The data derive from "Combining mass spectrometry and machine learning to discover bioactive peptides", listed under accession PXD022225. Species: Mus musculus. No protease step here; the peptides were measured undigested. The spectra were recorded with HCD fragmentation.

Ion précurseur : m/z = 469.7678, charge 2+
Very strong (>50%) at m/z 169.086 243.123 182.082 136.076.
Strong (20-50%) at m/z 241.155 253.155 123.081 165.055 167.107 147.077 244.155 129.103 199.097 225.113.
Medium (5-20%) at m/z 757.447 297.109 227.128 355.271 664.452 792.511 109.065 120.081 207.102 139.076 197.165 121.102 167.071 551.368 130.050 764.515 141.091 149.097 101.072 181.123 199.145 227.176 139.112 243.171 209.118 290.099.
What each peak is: 182.082 y1; 136.076 imm(Y); 757.447 b7; 297.109 y2; 355.271 b3
Assignment: KLIISSDY
Estimated confidence: 0.90
Elemental formula: C43H71N9O14; Monoisotopic mass: 937.5120 Da; Precursor error: +9.6 ppm; Bond coverage: 3 of 7; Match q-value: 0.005; Species: Mus musculus; Precursor neutral mass: 937.521 Da; Stretches of unproven order: K1-I3, I4-S6